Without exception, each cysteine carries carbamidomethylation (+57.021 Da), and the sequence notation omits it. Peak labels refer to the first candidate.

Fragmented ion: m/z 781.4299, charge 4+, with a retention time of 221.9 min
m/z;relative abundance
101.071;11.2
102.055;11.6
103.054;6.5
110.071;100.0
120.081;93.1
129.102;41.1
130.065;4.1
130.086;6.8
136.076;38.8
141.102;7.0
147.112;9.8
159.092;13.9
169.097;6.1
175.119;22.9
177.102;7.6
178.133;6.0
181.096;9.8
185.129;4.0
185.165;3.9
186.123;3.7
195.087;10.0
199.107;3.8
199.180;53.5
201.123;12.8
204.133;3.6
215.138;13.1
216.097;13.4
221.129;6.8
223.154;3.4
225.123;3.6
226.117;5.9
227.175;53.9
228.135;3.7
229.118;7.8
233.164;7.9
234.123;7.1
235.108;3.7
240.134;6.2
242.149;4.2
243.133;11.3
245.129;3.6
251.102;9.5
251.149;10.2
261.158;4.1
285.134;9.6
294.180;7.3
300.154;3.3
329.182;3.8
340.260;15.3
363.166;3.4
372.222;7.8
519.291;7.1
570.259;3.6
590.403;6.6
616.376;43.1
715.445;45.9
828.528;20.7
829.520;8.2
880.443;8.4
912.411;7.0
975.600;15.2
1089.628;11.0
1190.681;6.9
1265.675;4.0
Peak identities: y1 = 175.119, y5 = 616.376, y6 = 715.445, y7 = 828.528, y8 = 975.600, y9 = 1089.628, y10 = 1190.681, b2 = 227.175, b3 = 340.260, b5 = 590.403, b11 = 1265.675, a2 = 199.180, int HG = 195.087, int LD-28 = 201.123, int TN = 216.097, int LH-28 = 223.154, int LD = 229.118, int FL-28 = 233.164, int QL = 242.149, int LH = 251.149, int FL = 261.158, int HF = 285.134, int SQL = 329.182, int TNF = 363.166, Q immonium = 101.071, E immonium = 102.055, H immonium = 110.071, F immonium = 120.081
Candidate: LLILHGFLDENVHFFHTNFLVSQLIR, probability 90%
Modifications: none
Elemental formula: C149H224N38O36
Precursor error: +1.3 ppm
Explained intensity: 67%
Bonds covered: 11 of 25
From protein: Dipeptidyl peptidase 9 (DPP9, Q86TI2)
Location: 800-825
Protein's organism: Homo sapiens
Precursor neutral mass: 3121.690 Da
Order not shown by the fragments: L4-H5, G6-N11, V12-H16, S22-I25

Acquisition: The sample was taken from Homo sapiens. Sample conditions: strain: ZR-75-1; material: cultured breast cancer cells; health: breast carcinoma cell line; method: label-free LC-MS/MS, Q Exactive. Digested with trypsin. Precursor fragmentation: HCD.